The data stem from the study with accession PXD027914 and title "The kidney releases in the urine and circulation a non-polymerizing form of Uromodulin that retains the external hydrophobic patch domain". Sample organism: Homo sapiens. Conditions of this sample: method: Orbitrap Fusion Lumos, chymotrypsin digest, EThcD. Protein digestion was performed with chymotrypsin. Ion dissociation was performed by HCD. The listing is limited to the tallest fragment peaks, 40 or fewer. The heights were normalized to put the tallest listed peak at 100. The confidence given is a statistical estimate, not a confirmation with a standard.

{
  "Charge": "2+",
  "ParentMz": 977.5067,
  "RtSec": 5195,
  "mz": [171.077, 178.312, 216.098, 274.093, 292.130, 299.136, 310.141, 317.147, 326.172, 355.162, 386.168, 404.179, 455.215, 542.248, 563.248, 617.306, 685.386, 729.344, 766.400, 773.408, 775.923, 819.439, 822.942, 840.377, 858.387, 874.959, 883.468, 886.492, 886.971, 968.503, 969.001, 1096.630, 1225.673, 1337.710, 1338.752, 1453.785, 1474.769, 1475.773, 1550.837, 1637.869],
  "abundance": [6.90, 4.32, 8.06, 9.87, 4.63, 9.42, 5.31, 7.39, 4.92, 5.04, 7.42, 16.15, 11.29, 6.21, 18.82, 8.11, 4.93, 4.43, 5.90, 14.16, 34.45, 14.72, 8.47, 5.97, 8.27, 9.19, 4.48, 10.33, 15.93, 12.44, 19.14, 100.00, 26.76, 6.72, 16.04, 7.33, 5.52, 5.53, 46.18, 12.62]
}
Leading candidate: STQSPDLEPILRHGIQY
ID confidence: 0.99
Lower-ranked matches: none found
PTMs: none; Error: +1.7 ppm; Backbone bonds with an ion: 14 of 16; Protein: Kininogen-1 (KNG1, P01042); Organism: Homo sapiens; Precursor neutral mass: 1952.999 Da; Peptide ends: one end was not made by the enzyme
Marked peaks:
1096.63  y9
1550.84  y13
775.92  y13++
1225.67  y10
969.00  precursor-NH3++
404.18  b4
1338.75  y11
886.97  b16++
819.44  y14++
773.41  y6
1637.87  y14
968.50  precursor-H2O++
455.22  internal PDLE
886.49  y7
299.14  b3-H2O
874.96  y15-NH3++
822.94  b15++
858.39  b8
617.31  y5
216.10  internal QS
386.17  b4-H2O
317.15  b3
1453.79  y12
171.08  b2-H2O
1337.71  b12
840.38  b8-H2O
766.40  b14++
1475.77  b13 13C
1474.77  b13
310.14  y2
326.17  internal PDL
292.13  y2-H2O
883.47  y15++
729.34  b7